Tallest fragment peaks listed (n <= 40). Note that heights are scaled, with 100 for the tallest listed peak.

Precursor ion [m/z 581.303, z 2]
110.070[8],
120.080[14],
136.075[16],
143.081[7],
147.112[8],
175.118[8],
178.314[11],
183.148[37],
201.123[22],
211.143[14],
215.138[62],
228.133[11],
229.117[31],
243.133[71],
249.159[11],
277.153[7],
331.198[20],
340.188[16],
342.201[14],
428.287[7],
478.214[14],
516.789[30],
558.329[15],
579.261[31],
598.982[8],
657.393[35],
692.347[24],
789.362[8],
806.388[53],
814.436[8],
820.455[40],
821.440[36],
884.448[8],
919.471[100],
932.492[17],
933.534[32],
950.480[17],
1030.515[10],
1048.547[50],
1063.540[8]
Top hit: LEINLTSDEK
Estimated confidence: confident
Modifications: none
Chemical formula: C49H84N12O20
Intensity explained: 42%
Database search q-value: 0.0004
Order not shown by the fragments: L1-E2, S7-E9
Peak annotations: 147.112 y1, 215.138 a2, 228.133 internal-IN, 243.133 b2, 478.214 y4, 579.261 y5, 692.347 y6, 789.362 y7-NH3, 806.388 y7, 919.471 y8, 1030.515 y9-H2O
Probable co-eluting peptide: IDLYVNLPSK [z=2] - 229.117 b2, 331.198 y3, 342.201 b3, 657.393 y6, 820.455 y7, 933.534 y8

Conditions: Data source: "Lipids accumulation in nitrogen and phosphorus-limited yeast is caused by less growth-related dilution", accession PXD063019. Species in the dataset: Yarrowia lipolytica and Rhodotorula toruloides. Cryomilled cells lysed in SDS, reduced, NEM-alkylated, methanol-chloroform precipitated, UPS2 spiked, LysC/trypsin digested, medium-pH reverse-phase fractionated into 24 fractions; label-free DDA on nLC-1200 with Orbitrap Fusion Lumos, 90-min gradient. Experimental condition: strain: IFO0880; material: cells; method: label-free data-dependent acquisition, Orbitrap Fusion Lumos. Proteolytic enzyme: trypsin. The fragmentation method was HCD.